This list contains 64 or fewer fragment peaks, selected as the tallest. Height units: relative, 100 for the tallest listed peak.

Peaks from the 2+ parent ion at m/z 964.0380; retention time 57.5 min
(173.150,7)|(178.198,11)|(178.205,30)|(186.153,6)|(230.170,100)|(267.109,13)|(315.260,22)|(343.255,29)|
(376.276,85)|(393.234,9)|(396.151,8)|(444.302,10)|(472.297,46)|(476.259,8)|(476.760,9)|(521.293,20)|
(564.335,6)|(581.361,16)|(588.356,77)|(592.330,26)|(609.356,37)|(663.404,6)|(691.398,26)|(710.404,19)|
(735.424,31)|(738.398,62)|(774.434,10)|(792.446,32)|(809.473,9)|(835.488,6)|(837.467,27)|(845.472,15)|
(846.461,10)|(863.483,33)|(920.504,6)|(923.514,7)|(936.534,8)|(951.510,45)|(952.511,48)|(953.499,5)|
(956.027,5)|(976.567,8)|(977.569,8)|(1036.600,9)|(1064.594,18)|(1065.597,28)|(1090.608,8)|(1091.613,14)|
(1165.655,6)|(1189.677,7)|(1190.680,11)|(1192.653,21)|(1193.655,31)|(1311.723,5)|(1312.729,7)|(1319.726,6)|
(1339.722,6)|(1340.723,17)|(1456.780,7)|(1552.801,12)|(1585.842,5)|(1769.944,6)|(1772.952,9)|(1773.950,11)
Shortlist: {"(tmt)-LEHEVNIQFPDK(tmt)": "firm"}
Formula: C82[13C]8H141N19[15N]2O25 | Calculated mass: 1926.0617 Da | Mass error: -0.1 ppm | Intensity explained: 72% | Cleavages seen: 10 of 11 | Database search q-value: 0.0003 | Species: Mus musculus
Assignments: intact tag 230.170, y1 376.276, y3 588.356, b4 738.398, b6 13C 952.511, b2 472.297, b6 951.510, b3 609.356, y5 863.483, y4 735.424, b8 13C 1193.655, b1 343.255, b5 837.467, a1 315.260, b8 1192.653, a4 710.404, b7 1064.594, a3 581.361, y5-H2O 845.472, int(EH) 267.109, a2 444.302, y5-NH3 846.461, a7 1036.600, b6^2+ 13C 476.760, a5 809.473, y6 13C 977.569, b6^2+ 476.259, int(EHE) 396.151, y7 1090.608, y6 976.567, a6 923.514, a9 13C 1312.729, y8 1189.677, b9 1339.722, a9 1311.723

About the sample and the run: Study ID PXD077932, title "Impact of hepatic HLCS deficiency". Source organism: Mus musculus. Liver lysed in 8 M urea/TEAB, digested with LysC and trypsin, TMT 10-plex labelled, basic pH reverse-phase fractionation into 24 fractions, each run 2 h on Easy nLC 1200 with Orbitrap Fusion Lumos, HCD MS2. Recorded for this sample: run type: fraction series; material: liver; genotype: Hlcs floxed; time: 24 h fasted; tmt mix: eGFP-injected control and iCre-injected Hlcs liver knockout; fraction: 3. For digestion, trypsin was used. Acquired on Orbitrap Fusion Lumos with HCD.